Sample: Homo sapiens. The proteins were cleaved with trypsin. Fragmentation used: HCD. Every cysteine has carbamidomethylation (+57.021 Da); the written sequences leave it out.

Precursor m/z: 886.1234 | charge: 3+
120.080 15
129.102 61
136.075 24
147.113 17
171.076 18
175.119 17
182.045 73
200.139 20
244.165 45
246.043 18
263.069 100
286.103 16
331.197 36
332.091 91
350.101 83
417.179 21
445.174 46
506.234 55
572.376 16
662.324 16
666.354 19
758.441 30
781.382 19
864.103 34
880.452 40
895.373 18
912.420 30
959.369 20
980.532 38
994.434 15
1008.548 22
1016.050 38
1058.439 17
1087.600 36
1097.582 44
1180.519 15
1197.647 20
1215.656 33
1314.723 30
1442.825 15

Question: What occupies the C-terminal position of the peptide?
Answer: Lysine (K).

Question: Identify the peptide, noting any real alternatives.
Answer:
  DM[Oxidation]SLYASLTSEKVQSLEGEKLSPK	99%

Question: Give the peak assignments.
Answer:
ion	m/z
b2	263.07
b3-18	332.09
b3	350.10
y1-18	129.10
b4-18	445.17
y2	244.17
y20^2	1097.58
y19^2	1016.05
y18^2	980.53
y10	1087.60
y3	331.20
y11	1215.66
y12	1314.72
y7	758.44
imm(Y)	136.08
y22^2	1197.65
y1	147.11
y5	572.38
b3-64	286.10
y13	1442.83

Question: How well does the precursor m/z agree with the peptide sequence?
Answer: m/z calculated: 886.1177. Resulting error: +6.4 ppm.